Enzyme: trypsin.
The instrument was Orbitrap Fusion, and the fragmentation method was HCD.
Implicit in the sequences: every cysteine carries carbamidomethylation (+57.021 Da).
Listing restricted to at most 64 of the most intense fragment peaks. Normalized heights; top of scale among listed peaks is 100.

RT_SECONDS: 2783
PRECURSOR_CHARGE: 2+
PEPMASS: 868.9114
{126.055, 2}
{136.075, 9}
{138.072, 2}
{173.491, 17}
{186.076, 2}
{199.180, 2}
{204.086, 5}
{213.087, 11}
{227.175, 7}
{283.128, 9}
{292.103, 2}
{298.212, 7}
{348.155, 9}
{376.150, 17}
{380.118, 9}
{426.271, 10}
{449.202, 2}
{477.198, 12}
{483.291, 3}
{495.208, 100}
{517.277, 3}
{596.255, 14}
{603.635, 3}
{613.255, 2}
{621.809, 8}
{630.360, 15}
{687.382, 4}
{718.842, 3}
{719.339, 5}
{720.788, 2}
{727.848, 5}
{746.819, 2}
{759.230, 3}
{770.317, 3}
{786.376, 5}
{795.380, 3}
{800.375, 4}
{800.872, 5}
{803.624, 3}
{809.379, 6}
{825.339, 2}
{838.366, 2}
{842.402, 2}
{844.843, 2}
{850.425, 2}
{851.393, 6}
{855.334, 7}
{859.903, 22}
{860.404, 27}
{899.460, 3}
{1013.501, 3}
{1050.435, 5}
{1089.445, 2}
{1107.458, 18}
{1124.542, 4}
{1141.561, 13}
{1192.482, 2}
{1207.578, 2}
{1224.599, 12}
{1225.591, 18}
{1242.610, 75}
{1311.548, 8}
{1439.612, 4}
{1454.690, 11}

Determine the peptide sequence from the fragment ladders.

Precursor m/z 868.9114 at 2+ works out to 1735.808 Da neutral mass.

y ladder as read from the C-terminus, with water plus a proton (19.018) as the base:
y2 283.128: +264.110 = a gap that fits T + Y (order open)
y4 495.208: +212.080 = a gap that fits D + P (order open)
y5 596.255: +101.047 = T
y ion 1050.435: +454.180 = residues left unassigned
y ion 1107.458: +57.023 = G
y ion 1311.548: +204.090 = a gap that fits F + G (order open)
y ion 1439.612: +128.064 = Q
Subtracting the last y ion from MH+: 297.20 = residues left unassigned

b series, reading in from the N-terminus, initial value a proton (1.007):
b2 227.175: +226.168 = possibly L/I + L/I
b3 298.212: +71.037 = A
b4 426.271: +128.059 = Q
b5 483.291: +57.020 = G
b6 630.360: +147.069 = F
b7 687.382: +57.022 = G
b9 899.460: +212.078 = a gap that fits D + P (order open)
b10 1013.501: +114.041 = N
b11 1141.561: +128.060 = Q
b12 1242.610: +101.049 = T
b14 1454.690: +212.080 = a gap that fits D + P (order open)
(MH+ - H2O) less the final b ion: 264.11 = a gap that fits T + Y (order open)

Combined: [gap 226.168]AQGFG[gap 212.078]NQT[gap 212.080][gap 264.110]. These steps give only the mass of each gap.

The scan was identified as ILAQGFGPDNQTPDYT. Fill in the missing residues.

IL accounts for the 226.168 gap (calc. 226.168).
PD accounts for the 212.078 gap (calc. 212.080).
PD accounts for the 212.080 gap (calc. 212.080).
YT accounts for the 264.110 gap (calc. 264.111).
Total: 1735.805 Da calculated, 1735.808 Da from the precursor.

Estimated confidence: 99%
Matched peaks:
imm. Y: 136.08
a2: 199.18
PD internal: 213.09
b2: 227.18
y2: 283.13
b3: 298.21
PDY internal: 376.15
b4: 426.27
y4-H2O: 477.20
b5: 483.29
y4: 495.21
y5: 596.26
b6: 630.36
b7: 687.38
prec-H2O^2: 859.90
prec-NH3^2: 860.40
b9: 899.46
b10: 1013.50
y9: 1050.44
y10-H2O: 1089.45
y10: 1107.46
b11-NH3: 1124.54
b11: 1141.56
b12-H2O: 1224.60
b12-NH3: 1225.59
b12: 1242.61
y12: 1311.55
y13: 1439.61
b14: 1454.69